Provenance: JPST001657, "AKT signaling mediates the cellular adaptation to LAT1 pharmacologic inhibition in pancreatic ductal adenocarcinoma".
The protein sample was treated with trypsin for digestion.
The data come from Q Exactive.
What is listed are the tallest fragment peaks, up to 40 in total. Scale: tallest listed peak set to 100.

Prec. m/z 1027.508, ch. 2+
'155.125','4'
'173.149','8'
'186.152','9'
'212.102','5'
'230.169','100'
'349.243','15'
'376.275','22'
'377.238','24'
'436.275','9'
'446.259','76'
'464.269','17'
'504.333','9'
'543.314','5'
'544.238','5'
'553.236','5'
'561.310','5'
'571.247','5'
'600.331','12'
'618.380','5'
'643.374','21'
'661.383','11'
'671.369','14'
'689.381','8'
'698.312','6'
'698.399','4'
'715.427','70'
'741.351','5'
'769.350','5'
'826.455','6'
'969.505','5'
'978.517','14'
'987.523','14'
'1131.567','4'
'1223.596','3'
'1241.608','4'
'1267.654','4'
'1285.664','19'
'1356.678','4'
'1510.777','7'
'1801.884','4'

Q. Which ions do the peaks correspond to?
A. 212.102 internal PN; 230.169 intact tag; 349.243 a1; 376.275 y1; 377.238 b1; 446.259 b2-H3PO4; 504.333 y2; 543.314 b3-H3PO4; 544.238 b2; 600.331 b4-H3PO4; 618.380 y3; 671.369 b5-H3PO4; 698.312 b4; 698.399 y4-NH3; 715.427 y4; 741.351 a5; 769.350 b5; 826.455 y5-NH3; 969.505 b9-H3PO4; 978.517 prec-H3PO4++; 1241.608 b12-H3PO4; 1267.654 y11-H2O; 1285.664 y11; 1510.777 y14

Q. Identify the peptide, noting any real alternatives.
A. {"[TMT6plex]-FS[Phospho]PGAPGGSGSQPNQK[TMT6plex]": "confident"}

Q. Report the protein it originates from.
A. Zyxin (ZYX, Q15942), residues 280 to 295.

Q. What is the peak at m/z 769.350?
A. The peak at m/z 769.350 is the ion b5, which here means the first 5 residues (FSPGA), charge 1+.

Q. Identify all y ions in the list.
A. y1, y2, y3, y4, y11 and y14.

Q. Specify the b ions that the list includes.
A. b1, b2, b4 and b5.